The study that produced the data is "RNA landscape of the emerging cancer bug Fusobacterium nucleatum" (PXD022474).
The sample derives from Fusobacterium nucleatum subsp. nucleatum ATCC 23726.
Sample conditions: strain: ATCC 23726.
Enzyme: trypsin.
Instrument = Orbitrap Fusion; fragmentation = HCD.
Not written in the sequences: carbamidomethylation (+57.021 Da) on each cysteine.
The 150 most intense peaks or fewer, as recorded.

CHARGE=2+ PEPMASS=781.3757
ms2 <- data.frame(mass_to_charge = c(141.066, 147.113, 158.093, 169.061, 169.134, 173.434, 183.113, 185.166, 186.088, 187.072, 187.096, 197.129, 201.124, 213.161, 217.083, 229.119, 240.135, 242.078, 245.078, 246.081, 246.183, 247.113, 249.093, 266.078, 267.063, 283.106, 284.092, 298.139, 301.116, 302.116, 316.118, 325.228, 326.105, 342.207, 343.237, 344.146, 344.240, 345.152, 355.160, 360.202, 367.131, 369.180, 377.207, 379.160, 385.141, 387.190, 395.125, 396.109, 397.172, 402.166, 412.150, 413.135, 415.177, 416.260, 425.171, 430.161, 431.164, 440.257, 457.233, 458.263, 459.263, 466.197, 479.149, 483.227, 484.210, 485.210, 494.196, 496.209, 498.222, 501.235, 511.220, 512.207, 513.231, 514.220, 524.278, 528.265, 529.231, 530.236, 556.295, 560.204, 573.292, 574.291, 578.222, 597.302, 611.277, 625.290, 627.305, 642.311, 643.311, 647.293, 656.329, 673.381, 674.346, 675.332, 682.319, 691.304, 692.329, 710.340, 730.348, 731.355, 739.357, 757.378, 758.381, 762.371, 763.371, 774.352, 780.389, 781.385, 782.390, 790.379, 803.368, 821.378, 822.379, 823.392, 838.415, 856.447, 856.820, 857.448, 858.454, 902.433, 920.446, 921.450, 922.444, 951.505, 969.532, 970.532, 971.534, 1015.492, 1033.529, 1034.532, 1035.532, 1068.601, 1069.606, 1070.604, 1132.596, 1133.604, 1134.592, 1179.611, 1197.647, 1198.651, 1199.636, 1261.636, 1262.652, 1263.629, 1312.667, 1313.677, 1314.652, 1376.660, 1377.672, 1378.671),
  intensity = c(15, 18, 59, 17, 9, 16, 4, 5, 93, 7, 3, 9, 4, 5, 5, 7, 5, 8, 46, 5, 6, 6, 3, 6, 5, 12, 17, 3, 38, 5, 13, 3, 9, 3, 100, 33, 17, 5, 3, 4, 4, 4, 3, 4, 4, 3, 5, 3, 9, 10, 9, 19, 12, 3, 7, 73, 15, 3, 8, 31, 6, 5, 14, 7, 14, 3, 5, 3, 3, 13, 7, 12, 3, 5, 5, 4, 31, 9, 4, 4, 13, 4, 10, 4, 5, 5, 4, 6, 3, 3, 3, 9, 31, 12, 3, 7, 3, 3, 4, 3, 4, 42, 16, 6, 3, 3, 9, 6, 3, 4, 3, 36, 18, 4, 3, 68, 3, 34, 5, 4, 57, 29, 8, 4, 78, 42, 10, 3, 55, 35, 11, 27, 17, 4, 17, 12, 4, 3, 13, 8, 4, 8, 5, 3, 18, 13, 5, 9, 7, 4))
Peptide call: NADEVIVM(ox)TDDPVK
Confidence in the match: confident, 99%
Calculated mass: 1560.7341 Da
Error: +1.7 ppm
Backbone bonds with an ion: 12 of 13
Source protein: Phosphate acyltransferase (plsX, Q8RGX8)
Location: 60-73
Measured neutral mass: 1560.737 Da
Assigned peaks: 147.113 y1 | 158.093 a2 | 169.061 b2-NH3 | 169.134 int. PV-CO | 185.166 int. VI-CO | 186.088 b2 | 187.072 int. AD | 197.129 int. PV | 201.124 int. EV-CO | 213.161 int. VI | 217.083 int. TD | 229.119 int. EV | 245.078 int. DE | 246.081 int. DE+i | 246.183 y2 | 247.113 int. VM(ox) | 249.093 int. M(ox)T | 283.106 b3-H2O | 284.092 b3-NH3 | 301.116 b3 | 302.116 b3+i | 316.118 int. ADE | 325.228 y3-H2O | 342.207 int. EVI | 343.237 y3 | 344.146 int. DEV | 344.240 y3+i | 345.152 int. DEV+i | 402.166 a4 | 412.150 b4-H2O | 413.135 b4-NH3 | 430.161 b4 | 431.164 b4+i | 440.257 y4-H2O | 457.233 int. DEVI | 458.263 y4 | 459.263 int. VIVM(ox) | 479.149 int. M(ox)TDD | 501.235 a5 | 511.220 b5-H2O | 512.207 b5-NH3 | 529.231 b5 | 530.236 b5+i | 573.292 y5 | 574.291 y5+i | 625.290 b6-NH3 | 642.311 b6 | 643.311 b6+i | 656.329 y6-H2O | 674.346 y6 | 757.378 y7-CH4SO | 758.381 y7-CH4SO+i | 803.368 y7-H2O | 821.378 y7 | 822.379 y7+i | 856.447 y8-CH4SO | 857.448 y8-CH4SO+i | 858.454 y8-CH4SO+2i | 902.433 y8-H2O | 920.446 y8 | 921.450 y8+i | 969.532 y9-CH4SO | 970.532 y9-CH4SO+i | 971.534 y9-CH4SO+2i | 1033.529 y9 | 1034.532 y9+i | 1035.532 y9+2i | 1068.601 y10-CH4SO | 1069.606 y10-CH4SO+i | 1070.604 y10-CH4SO+2i | 1132.596 y10 | 1133.604 y10+i | 1197.647 y11-CH4SO | 1198.651 y11-CH4SO+i | 1261.636 y11 | 1312.667 y12-CH4SO | 1313.677 y12-CH4SO+i | 1376.660 y12 | 1377.672 y12+i | 1378.671 y12+2i